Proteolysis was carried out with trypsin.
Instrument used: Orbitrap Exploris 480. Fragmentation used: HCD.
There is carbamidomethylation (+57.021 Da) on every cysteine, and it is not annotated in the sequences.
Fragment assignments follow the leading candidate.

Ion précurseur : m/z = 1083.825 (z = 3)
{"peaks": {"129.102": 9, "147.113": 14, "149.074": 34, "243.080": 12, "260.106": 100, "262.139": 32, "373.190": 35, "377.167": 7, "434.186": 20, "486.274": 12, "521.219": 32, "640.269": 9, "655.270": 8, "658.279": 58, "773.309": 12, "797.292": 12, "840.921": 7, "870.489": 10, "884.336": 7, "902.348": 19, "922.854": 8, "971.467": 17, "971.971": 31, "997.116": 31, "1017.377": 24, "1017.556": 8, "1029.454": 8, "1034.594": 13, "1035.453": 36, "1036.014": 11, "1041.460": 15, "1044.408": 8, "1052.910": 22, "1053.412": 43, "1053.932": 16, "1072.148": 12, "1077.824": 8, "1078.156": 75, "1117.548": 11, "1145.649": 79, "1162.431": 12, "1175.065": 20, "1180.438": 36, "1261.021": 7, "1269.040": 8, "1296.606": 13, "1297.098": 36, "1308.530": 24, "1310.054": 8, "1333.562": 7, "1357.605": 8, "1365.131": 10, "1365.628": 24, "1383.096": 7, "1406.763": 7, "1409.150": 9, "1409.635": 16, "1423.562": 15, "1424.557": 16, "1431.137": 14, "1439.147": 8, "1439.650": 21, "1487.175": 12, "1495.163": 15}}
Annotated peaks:
129.10  y1-18
147.11  y1
243.08  b2-17
260.11  b2
262.14  y2
373.19  b3
377.17  y3
434.19  y4
486.27  b4
521.22  y5
640.27  y6-18
658.28  y6
773.31  y7
797.29  internal-PYCNFD
870.49  b7
884.34  y8-18
902.35  y8
922.85  y15^2
971.47  b15^2
971.97  b15^2 M+1
1017.38  y9
1017.56  b8
1044.41  y17-17^2
1052.91  y17^2
1053.41  y17^2 M+1
1077.82  precursor-18^3
1078.16  precursor-17^3
1145.65  b9
1162.43  y10-18
1180.44  y10
1296.61  b20^2
1297.10  b20^2 M+1
1308.53  y11
1365.13  b21^2
1365.63  b21^2 M+1
1423.56  y12
1424.56  y12 M+1
1439.15  y23^2
1439.65  y23^2 M+1
1487.18  y24-17^2
Sequence: MQILVERFKPYCNFDKYDEDHSGDDK, 0.99
Modifications: only the fixed ones
Elemental formula: C142H209N37O47S2
Calculated mass: 3248.4543 Da
Explained intensity: 74%
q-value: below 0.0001
Residues the ladder does not order: M1-Q2, V5-R7, P10-Y11, C12-F14